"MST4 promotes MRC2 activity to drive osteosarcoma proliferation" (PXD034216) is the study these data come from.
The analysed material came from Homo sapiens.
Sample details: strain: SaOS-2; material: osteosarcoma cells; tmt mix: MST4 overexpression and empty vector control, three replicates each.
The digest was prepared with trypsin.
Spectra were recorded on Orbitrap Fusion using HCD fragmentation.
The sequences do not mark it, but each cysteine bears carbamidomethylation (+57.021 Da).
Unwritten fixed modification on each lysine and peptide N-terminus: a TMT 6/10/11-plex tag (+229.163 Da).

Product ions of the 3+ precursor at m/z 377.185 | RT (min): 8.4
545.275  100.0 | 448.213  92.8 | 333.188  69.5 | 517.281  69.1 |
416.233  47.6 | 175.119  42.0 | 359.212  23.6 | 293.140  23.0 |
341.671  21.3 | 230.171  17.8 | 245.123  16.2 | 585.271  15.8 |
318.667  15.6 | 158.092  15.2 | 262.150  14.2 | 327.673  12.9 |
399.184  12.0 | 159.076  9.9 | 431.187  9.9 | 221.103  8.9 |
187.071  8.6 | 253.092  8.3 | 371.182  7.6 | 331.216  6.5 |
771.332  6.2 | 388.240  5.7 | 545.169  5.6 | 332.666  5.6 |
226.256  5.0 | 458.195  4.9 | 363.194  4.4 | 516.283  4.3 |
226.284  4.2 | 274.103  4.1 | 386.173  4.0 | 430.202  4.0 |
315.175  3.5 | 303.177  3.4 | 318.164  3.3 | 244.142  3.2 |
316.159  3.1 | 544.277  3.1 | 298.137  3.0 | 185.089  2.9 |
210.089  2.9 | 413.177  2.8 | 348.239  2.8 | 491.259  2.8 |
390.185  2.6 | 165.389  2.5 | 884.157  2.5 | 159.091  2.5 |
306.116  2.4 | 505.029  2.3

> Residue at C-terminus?
The residue is arginine (R).

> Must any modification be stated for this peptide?
No, none.

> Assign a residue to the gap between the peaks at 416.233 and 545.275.
Peak-to-peak difference 129.042; matches glutamate (E), residue mass 129.043.

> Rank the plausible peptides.
EGEHDASR (confidence 99%)

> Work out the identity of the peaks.
y1-NH3 at 158.092; internal AS at 159.076; y1 at 175.119; internal GE at 187.071; whole tag at 230.171; y2-H2O at 244.142; y2-NH3 at 245.123; internal HD at 253.092; y2 at 262.150; internal DAS at 274.103; y5++ at 293.140; y3-H2O at 315.175; y3-NH3 at 316.159; a1 at 331.216; b4-H2O++ at 332.666; y3 at 333.188; b4++ at 341.671; b1 at 359.212; prec-H2O+++ at 371.182; y7++ at 386.173; a2 at 388.240; b5++ at 399.184; b2 at 416.233; y4-H2O at 430.202; y4-NH3 at 431.187; y4 at 448.213; a3 at 517.281; b3 at 545.275; y5 at 585.271; y7 at 771.332

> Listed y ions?
y1, y2, y3, y4, y5 and y7.

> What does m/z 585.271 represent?
Peak m/z 585.271 -> y5: the last 5 residues (HDASR), charge 1+.

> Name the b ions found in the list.
b1, b2, b3, b4 and b5.